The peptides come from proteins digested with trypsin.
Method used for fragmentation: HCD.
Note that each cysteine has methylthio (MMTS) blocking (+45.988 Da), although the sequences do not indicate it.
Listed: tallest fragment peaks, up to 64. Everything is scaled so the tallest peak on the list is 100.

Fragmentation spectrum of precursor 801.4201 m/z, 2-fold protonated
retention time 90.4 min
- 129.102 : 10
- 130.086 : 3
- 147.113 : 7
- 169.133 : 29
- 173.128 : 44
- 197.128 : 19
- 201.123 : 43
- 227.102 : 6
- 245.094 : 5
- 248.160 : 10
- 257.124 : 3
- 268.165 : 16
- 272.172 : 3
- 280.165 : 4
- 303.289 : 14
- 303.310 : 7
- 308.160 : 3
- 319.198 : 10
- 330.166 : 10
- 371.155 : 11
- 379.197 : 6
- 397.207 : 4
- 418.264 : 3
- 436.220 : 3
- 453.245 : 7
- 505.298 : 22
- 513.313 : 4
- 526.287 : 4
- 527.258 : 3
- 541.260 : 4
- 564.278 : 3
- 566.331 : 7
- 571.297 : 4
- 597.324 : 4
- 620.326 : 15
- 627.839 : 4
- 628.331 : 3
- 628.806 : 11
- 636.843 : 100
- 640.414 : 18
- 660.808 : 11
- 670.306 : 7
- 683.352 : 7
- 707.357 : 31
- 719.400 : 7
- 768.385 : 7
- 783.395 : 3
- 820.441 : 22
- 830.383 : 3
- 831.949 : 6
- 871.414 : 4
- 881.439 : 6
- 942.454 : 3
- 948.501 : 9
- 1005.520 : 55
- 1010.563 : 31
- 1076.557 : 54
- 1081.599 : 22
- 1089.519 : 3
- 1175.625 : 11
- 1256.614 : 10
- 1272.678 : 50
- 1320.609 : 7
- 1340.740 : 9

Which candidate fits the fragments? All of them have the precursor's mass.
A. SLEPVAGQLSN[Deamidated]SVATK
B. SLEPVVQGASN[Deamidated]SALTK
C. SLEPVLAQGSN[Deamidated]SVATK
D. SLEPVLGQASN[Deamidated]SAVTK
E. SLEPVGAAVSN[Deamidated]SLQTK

A.

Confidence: 99%
Identified fragments: y13^2 636.84; y10 1005.52; y11 1076.56; y13 1272.68; a2 173.13; b2 201.12; y7 707.36; int. PV-CO 169.13; y8 820.44; y5 505.30; int. PV 197.13; int. PVA 268.17; y6 620.33; y12 1175.63; y3 319.20; y1-H2O 129.10; y2 248.16; b3 330.17; y9 948.50; int. PVAGQL 566.33; int. PVAGQ 453.25; y1 147.11; int. EP 227.10; b5 526.29; b6 597.32; int. EPVA 397.21; y13-H2O^2 627.84; y4 418.26; y13-NH3^2 628.33; y1-NH3 130.09; int. AGQ 257.12